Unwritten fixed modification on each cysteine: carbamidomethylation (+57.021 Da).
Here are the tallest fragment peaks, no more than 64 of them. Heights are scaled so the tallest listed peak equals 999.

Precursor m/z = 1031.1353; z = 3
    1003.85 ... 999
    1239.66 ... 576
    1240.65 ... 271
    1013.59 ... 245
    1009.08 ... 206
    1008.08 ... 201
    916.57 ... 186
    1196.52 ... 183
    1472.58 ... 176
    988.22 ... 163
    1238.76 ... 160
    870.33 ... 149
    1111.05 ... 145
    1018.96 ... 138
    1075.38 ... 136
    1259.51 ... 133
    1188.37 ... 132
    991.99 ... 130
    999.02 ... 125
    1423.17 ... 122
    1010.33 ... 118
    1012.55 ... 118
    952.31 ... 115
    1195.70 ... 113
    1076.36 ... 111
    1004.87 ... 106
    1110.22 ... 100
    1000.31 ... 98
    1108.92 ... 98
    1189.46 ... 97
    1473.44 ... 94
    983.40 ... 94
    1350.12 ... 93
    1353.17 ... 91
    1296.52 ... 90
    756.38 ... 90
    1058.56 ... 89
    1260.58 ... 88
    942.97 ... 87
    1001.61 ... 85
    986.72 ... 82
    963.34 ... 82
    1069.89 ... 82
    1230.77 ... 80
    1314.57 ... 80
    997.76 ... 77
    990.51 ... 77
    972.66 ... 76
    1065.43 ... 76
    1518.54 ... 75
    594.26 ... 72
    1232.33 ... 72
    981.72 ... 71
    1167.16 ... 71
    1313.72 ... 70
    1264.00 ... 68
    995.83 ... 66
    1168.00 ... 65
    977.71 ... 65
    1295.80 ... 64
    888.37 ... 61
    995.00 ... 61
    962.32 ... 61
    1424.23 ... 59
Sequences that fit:
#1 M[Oxidation]KEEEVEALLAGQEDSN[Deamidated]GCINYEAFVK at M+1 (65%)
#2 M[Oxidation]KEEEVEALLAGQ[Deamidated]EDSNGCINYEAFVK at M+1 (15%)
Assignments under the best match:
- y16^2, 916.57
- b26^2 or y26^2, 1472.58
- y7, 870.33
- b20^2, 1111.05
- b9, 1075.38
- b11, 1259.51
- b10, 1188.37
- b25^2, 1423.17
- y17^2, 952.31
- b9+i, 1076.36
- b10+i, 1189.46
- y8, 983.40
- y6, 756.38
- b11+i, 1260.58
- y19^2, 1065.43
- y26^3, 981.72
- b8, 962.32

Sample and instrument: The proteins underwent trypsin digestion. Fragmentation: CID. Fragment m/z values are accurate only to about 0.5.